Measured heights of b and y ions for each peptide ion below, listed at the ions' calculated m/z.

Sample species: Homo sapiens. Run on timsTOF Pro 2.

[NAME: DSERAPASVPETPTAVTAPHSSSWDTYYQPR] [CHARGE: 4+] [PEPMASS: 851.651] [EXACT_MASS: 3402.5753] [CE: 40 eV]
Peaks
505.749; 90 b10++
559.247; 64 b5
804.897; 93 b16++
814.369; 67 b8
913.437; 84 b9
983.458; 93 y17++
1082.508; 62 y19++
1197.553; 26 y21++
1231.583; 36 b24++
1240.580; 100 b12
1246.080; 75 y22++

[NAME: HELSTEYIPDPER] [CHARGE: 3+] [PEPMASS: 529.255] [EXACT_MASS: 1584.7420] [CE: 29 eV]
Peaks
401.214; 100 y3
467.225; 57 b4
487.235; 71 b8++
516.241; 41 y4
613.294; 79 y5
697.315; 24 b6
860.378; 26 b7
973.463; 39 b8

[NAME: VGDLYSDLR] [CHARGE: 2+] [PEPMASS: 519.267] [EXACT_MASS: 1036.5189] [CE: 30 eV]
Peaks
272.124; 65 b3
288.203; 8 y2
490.262; 62 y4
548.271; 26 b5
653.325; 100 y5
766.409; 48 y6
881.436; 52 y7
938.458; 43 y8

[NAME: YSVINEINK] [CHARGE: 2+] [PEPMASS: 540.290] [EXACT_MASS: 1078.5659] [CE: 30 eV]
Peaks
350.171; 35 b3
617.325; 69 y5
730.409; 100 y6
829.478; 42 y7
916.510; 56 y8

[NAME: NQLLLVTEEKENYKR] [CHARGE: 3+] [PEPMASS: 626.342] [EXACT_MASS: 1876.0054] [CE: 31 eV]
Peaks
243.109; 45 b2
469.277; 80 b4
598.799; 100 y9++
648.333; 59 y10++
704.875; 81 y11++
761.417; 65 y12++
817.959; 75 y13++
837.458; 58 y6
1095.543; 46 y8

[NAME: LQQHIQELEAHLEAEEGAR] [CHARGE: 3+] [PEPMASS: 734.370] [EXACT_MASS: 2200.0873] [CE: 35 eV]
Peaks
242.150; 25 b2
506.246; 75 y9++
507.267; 37 b4
561.263; 55 y5
595.812; 58 b10++
606.286; 19 y11++
620.352; 100 b5
632.300; 55 y6
664.341; 87 b11++
720.883; 37 b12++
727.350; 75 y13++
748.410; 46 b6
761.342; 63 y7
791.379; 76 y14++
847.921; 83 y15++
874.427; 48 y8
877.453; 47 b7
916.450; 16 y16++
980.480; 63 y17++
990.537; 45 b8
1011.485; 64 y9
1119.579; 39 b9
1190.616; 36 b10
1211.565; 28 y11
1453.692; 27 y13

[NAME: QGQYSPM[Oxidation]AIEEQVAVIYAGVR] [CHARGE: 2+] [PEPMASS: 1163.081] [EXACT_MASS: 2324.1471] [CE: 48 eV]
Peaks
331.209; 49 y3
402.246; 59 y4
477.209; 10 b4
564.241; 76 b5
565.309; 100 y5
678.393; 62 y6
777.462; 5 y7
808.329; 52 b7
848.499; 48 y8
879.367; 39 b8
947.567; 36 y9
992.451; 60 b9
1075.626; 62 y10
1333.711; 12 y12
1378.594; 59 b12
1446.795; 22 y13
1517.832; 34 y14
1664.868; 33 y15

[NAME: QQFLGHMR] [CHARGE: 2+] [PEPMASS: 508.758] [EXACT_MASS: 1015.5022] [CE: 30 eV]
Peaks
257.124; 14 b2
306.159; 20 y2
404.193; 24 b3
443.218; 24 y3
500.240; 100 y4
613.324; 62 y5
760.392; 42 y6
888.451; 9 y7

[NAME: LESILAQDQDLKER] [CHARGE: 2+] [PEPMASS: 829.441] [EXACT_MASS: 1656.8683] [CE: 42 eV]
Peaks
330.166; 100 b3
443.250; 62 b4
870.457; 52 b8
903.453; 11 y7
1031.512; 58 y8
1102.549; 58 y9
1215.633; 50 y10

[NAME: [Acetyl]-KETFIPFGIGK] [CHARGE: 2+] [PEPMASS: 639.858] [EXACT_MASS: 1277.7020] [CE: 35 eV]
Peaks
401.203; 77 b3
548.271; 42 b4
618.361; 91 y6
661.356; 98 b5
731.445; 90 y7
878.513; 100 y8
962.498; 73 b8
1108.604; 92 y10

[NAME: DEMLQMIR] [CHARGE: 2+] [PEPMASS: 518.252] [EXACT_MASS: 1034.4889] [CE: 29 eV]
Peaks
245.077; 72 b2
288.203; 61 y2
376.117; 51 b3
419.243; 100 y3
547.302; 84 y4
660.386; 68 y5
748.300; 40 b6
791.427; 79 y6

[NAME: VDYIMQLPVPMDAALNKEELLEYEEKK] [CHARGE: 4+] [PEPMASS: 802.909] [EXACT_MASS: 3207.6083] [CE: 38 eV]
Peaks
622.291; 72 b5
750.349; 75 b6
950.489; 66 b17++
1051.567; 63 y8
1075.538; 100 y18++
1173.599; 73 y20++
1230.141; 48 y21++

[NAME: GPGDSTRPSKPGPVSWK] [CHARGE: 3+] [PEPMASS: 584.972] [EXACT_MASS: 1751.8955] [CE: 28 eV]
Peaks
327.130; 34 b4
385.713; 41 y7++
420.224; 47 y3
449.761; 46 y8++
492.249; 100 b10++
519.293; 53 y4
540.775; 56 b11++
619.854; 73 y11++
667.347; 51 b14++
670.378; 79 y12++
671.311; 57 b7
673.367; 54 y6
713.894; 68 y13++
770.420; 65 y7
771.407; 11 y14++
799.918; 4 y15++
983.490; 36 b10

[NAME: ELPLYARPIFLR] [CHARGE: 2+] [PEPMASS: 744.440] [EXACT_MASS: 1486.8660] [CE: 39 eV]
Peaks
645.408; 97 y5
687.371; 100 b6
872.547; 69 y7
1035.610; 90 y8
1313.762; 41 b11